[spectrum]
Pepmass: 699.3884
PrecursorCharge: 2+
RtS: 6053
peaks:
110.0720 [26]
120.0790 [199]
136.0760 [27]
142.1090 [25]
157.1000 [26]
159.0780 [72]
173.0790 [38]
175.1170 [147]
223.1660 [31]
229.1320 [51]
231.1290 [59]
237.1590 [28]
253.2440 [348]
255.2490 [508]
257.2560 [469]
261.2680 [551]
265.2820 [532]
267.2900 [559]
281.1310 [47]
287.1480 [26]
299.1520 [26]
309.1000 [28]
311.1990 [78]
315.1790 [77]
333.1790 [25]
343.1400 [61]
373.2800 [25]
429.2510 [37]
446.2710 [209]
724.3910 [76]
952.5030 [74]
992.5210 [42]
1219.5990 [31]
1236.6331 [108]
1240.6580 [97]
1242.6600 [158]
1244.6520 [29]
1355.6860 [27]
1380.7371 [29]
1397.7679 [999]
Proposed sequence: [TMTpro]-TGNFLDGTLR, 0.70 / other, 0.30
Annotated peaks: F immonium at 120.0790, y1+ at 175.1170, y4-NH3+ at 429.2510, y4+ at 446.2710, b4+ at 724.3910, b6+ at 952.5030, y9+ at 992.5210, prec+ at 1397.7679

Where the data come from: Source species: Cricetulus griseus. Recorded for this sample: run type: fraction series; strain: CHO-K1 GS; material: cells; extract: tryptic peptides, high pH reversed-phase fraction; fraction: fraction 3. The protein sample was treated with trypsin for digestion. Source instrument: timsTOF Pro.